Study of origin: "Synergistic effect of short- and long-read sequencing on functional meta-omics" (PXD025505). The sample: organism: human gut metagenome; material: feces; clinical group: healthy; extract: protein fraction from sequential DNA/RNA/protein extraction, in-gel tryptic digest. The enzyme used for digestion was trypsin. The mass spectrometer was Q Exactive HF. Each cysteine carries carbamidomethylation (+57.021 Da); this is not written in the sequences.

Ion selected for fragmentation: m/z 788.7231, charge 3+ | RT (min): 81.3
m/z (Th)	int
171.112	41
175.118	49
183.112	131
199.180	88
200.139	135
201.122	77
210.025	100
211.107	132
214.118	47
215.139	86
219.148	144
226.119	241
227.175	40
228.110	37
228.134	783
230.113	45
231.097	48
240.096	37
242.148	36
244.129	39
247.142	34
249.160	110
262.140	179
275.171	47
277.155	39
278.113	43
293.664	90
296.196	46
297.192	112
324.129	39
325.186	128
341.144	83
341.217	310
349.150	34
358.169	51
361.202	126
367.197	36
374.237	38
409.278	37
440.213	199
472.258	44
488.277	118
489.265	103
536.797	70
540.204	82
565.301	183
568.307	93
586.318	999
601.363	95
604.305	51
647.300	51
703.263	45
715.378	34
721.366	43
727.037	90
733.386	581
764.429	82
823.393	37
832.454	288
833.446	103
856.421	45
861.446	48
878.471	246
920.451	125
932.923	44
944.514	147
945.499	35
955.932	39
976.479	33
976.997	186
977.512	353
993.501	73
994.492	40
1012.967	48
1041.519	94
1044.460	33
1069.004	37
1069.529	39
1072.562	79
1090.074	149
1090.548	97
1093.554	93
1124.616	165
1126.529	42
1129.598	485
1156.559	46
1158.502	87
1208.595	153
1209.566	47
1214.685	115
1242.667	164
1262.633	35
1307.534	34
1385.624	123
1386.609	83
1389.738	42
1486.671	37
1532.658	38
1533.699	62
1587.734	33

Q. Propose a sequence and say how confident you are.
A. INLIGEHTDYN(deam)GGFVFPGAVDK (near certain)

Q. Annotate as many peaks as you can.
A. y2 = 262.140 | y3 = 361.202 | y5 = 489.265 | y6 = 586.318 | y6^2 = 293.664 | y7 = 733.386 | y7^2 = 367.197 | y8 = 832.454 | y11 = 1093.554 | y12 = 1208.595 | y14 = 1486.671 | y15 = 1587.734 | y18^2 = 955.932 | y20^2 = 1069.004 | b2 = 228.134 | b3 = 341.217 | b8 = 878.471 | b9 = 993.501 | b10 = 1156.559 | b13 = 1385.624 | y2-H2O = 244.129 | y6-H2O = 568.307 | y7-H2O = 715.378 | b2-NH3 = 211.107 | b8-NH3 = 861.446 | b9-NH3 = 976.479 | a2 = 200.139 | int(IG) = 171.112 | int(LI-CO) = 199.180 | int(FV-CO) = 219.148 | int(PGA) = 226.119 | int(LI) = 227.175 | int(FV) = 247.142 | int(GEH) = 324.129 | int(PGAV) = 325.186 | int(PGAVD) = 440.213

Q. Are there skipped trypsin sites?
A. The peptide contains none.

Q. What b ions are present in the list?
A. b2, b3, b8, b9, b10 and b13.